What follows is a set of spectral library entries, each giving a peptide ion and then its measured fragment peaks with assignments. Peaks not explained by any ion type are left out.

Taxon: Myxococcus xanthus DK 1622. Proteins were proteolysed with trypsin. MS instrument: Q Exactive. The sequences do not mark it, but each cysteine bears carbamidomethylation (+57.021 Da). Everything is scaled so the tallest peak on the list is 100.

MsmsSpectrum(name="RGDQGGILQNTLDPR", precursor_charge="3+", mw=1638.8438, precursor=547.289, mz=[272.171,684.342,571.258,656.347,797.425,715.373,175.119,769.431,925.484,242.150,843.429,255.145,257.622,329.154,826.408,601.329,229.118,216.098,286.133], intensity=[100,34,23,17,13,9,9,7,6,5,4,4,4,4,3,3,2,2,2], assignment=["y2","b7","b6","a7","b8","y6","y1","a8","b9","internal LQ","y7","y2-NH3","b5 2+","b3","y7-NH3","y5","internal LD","internal NT","b6 2+"])
Assignment confidence: 0.99

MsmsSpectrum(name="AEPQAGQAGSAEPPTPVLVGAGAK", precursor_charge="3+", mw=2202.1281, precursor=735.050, mz=[553.833,1106.657,811.504,1009.605,897.407,226.119,296.161,201.087,615.384,406.255,297.155,482.236,403.233,173.092,544.827,199.108,553.274,171.113,912.553,879.397,502.297,682.314,1097.484,753.350,497.237,1088.644], intensity=[100,37,35,23,18,16,13,12,11,11,11,10,10,9,9,8,8,7,7,7,7,6,6,6,5,4], assignment=["y12 2+","y12","y9","y11","b10","internal PQ","internal PPT","b2","y7","y9 2+","internal PQA","internal PQAGQ","y5","a2","y12-H2O 2+","internal PT","internal PQAGQA","internal PT-CO","y10","b10-H2O","y6","b7","b12","b8","b5","y12-H2O"])
Assignment confidence: 0.99

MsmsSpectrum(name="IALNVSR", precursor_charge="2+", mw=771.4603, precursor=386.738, mz=[86.097,72.082,588.347,157.134,659.384,175.119,185.129,475.262,361.222,228.134,262.152,158.092,458.237,245.127,299.172], intensity=[100,43,23,23,20,19,17,12,4,4,3,3,2,2,2], assignment=["immonium L/I","immonium V","y5","a2","y6","y1","b2","y4","y3","internal LN","y2","y1-NH3","y4-NH3","y2-NH3","internal ALN"])
Assignment confidence: 0.99

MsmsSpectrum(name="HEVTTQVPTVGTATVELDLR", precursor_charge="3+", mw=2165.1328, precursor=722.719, mz=[795.399,288.203,696.330,1074.575,845.471,175.119,181.097,199.108,171.112,311.172,645.356,916.507,1371.750,366.175,678.325,1056.574,1017.555,744.421,329.182,1173.643], intensity=[100,82,64,63,44,42,32,27,26,24,24,22,21,21,20,20,19,19,19,18], assignment=["b7","y2","b6","y10","y7","y1","internal PT-H2O","internal PT","internal PT-CO","internal TQV-H2O","y5","y8","y13","b3","b6-H2O","y10-H2O","y9","y6","internal TQV","y11"])
Assignment confidence: 0.98